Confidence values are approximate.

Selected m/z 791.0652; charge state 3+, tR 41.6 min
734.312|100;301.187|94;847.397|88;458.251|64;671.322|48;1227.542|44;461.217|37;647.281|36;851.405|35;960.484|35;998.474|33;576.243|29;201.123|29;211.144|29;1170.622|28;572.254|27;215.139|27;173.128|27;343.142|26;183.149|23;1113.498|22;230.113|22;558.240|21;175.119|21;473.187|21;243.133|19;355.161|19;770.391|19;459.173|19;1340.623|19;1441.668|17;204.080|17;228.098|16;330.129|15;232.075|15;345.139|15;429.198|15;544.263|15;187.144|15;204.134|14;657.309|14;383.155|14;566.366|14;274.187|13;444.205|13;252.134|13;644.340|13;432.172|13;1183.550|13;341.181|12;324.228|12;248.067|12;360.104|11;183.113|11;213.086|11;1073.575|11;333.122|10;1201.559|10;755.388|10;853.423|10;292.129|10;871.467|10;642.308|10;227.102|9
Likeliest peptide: unknown

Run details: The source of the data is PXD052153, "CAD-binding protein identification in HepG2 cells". Species: Homo sapiens. The sample: strain: HepG2; material: cell lysate; genotype: stable expression of FLAG-tagged CAD; treatment: pull-down with bait FLAG-CAD; extract: anti-FLAG M2 affinity purification, on-bead tryptic digest. Proteins were digested with trypsin. Instrument: Q Exactive (fragmentation by HCD).